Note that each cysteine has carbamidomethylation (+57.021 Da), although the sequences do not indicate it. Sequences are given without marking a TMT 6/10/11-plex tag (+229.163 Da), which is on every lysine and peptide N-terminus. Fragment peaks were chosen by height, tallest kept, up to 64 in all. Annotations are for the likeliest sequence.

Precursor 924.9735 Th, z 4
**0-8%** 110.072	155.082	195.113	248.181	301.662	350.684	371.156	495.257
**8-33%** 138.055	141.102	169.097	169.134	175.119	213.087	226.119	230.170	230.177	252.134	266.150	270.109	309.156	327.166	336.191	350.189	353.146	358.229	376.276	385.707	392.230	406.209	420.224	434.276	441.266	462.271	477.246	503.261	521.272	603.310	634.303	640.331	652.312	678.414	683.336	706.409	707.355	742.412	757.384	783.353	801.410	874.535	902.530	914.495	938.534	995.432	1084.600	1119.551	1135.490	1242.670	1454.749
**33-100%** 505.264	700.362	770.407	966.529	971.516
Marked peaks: y1 (175.12), y5 (603.31), y6 (700.36), y6++ (350.68), y7 (801.41), y8 (914.50), y9 (971.52), y10 (1084.60), y12 (1242.67), y14 (1454.75), b2 (358.23), b3 (505.26), b6 (770.41), b8 (966.53), y6-NH3 (683.34), b3-CH4SO (441.27), b6-CH4SO (706.41), b8-CH4SO (902.53), a6 (742.41), a8 (938.53), int(PA-CO) (141.10), int(PG) (155.08), int(PA) (169.10), int(PP) (195.11), int(PD) (213.09), int(PAG) (226.12), int(PPG) (252.13), int(PPA) (266.15), int(PDG) (270.11), int(PAGT) (327.17), int(PDGT) (371.16), int(PAPPG) (420.22), int(PPAPV) (462.27), int(PAGTPA) (495.26), int(PPGPAT) (521.27), cleaved tag (230.17)
Match: GAM(ox)PPAPVPAGTPAPPGPATMMPDGTLGLTPPTTER
How sure: strong, 90%
Modified residues: oxidation on M3
Chemical formula: C159[13C]4H263N40[15N]O50S3
Calculated mass: 3695.8564 Da
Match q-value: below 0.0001
From protein: Non-POU domain-containing octamer-binding protein (NONO, Q15233)
Position in protein: 399-434
Taxon: Homo sapiens
Observed mass: 3695.865 Da
Order not fixed by the main ion series: G1-A2, P4-A6, P7-V8, P9-M22, P23-D24, G25-T26, P32-E35

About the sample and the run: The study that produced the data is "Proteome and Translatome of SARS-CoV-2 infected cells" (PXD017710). The sample was taken from Homo sapiens. Experimental condition: run type: fraction series; material: cells; fraction: 6. Digestion: trypsin. Precursors were fragmented using HCD; instrument: Q Exactive HF.